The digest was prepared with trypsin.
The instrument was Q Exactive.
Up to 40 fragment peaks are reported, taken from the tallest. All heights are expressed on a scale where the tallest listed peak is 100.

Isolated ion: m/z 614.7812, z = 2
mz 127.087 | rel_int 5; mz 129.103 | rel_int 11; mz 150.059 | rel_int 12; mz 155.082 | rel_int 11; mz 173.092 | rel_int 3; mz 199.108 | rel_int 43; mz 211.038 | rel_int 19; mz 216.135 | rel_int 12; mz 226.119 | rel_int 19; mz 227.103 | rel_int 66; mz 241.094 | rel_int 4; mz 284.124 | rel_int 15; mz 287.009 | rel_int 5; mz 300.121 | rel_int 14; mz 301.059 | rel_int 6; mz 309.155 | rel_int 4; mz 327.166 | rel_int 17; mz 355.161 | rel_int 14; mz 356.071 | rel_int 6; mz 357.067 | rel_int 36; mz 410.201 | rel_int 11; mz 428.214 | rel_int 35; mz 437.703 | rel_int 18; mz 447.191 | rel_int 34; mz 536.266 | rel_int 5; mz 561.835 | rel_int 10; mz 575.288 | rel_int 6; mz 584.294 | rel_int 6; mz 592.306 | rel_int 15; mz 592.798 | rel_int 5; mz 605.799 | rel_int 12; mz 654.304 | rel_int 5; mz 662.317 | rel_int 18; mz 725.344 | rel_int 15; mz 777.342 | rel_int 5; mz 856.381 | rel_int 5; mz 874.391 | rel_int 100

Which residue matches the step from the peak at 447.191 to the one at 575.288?
Observed difference: 128.097. Matching residue: lysine (K). Residue mass: 128.095.

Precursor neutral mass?
1227.548 Da, calculated as (m/z − 1.00728) × 2.

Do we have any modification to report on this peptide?
No reportable modification.

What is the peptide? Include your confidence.
AGPEPDSKPEAM, probability 99%

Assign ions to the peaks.
150.059 -> y1 +M, 447.191 -> y4 +PEA, 575.288 -> y5 +K, 662.317 -> y6 +S, 777.342 -> y7 +D, 874.391 -> y8 +P, 437.703 -> y8^2, 226.119 -> b3 +AGP, 355.161 -> b4 +E, 856.381 -> y8-H2O, 327.166 -> a4, 284.124 -> int. GPE, 300.121 -> int. PDS, 428.214 -> int. PDSK

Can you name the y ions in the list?
y1, y4, y5, y6, y7 and y8.